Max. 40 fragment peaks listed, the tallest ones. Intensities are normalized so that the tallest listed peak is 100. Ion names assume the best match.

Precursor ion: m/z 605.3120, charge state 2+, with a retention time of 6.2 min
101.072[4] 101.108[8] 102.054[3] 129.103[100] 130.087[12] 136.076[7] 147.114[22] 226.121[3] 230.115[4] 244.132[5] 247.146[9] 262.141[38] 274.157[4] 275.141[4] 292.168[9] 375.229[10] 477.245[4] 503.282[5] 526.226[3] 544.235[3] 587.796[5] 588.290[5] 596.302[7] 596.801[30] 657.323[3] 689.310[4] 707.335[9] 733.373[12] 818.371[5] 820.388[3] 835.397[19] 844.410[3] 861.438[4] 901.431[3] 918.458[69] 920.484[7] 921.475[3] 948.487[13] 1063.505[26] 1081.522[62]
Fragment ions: 147.114 [y1 +K], 262.141 [y2 +D], 375.229 [y3 +I], 503.282 [y4 +Q], 733.373 [y6 +ET], 861.438 [y7 +Q], 918.458 [y8 +G], 1081.522 [y9 +Y], 292.168 [b2 +KY], 477.245 [b4 +GQ], 707.335 [b6 +ET], 835.397 [b7 +Q], 948.487 [b8 +I], 1063.505 [b9 +D], 129.103 [y1-H2O], 130.087 [y1-NH3], 244.132 [y2-H2O], 844.410 [y7-NH3], 901.431 [y8-NH3], 274.157 [b2-H2O], 275.141 [b2-NH3], 818.371 [b7-NH3], 101.108 [a1], 920.484 [a8], 596.302 [parent-H2O²⁺], 596.801 [parent-NH3²⁺], 230.115 [internal-TQ], 101.072 [imm Q], 136.076 [imm Y]
Best hit: KYGQETQIDK
Chance of being right: 99%
Alternatives: none in contention
Modifications: none; Elemental formula: C52H84N14O19; Monoisotopic mass: 1208.6037 Da; Share of listed intensity explained: 92%; Cleavages seen: 8 of 9; From protein: Methylenetetrahydrofolate reductase (DEACI_0514, A0A8S0X389); Protein's organism: Acididesulfobacillus acetoxydans

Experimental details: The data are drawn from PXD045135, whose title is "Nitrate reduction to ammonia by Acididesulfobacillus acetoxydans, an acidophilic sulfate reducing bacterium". The sample under study is from Acididesulfobacillus acetoxydans. Protease: trypsin. Mass spectrometer Orbitrap Exploris 480, fragmentation HCD.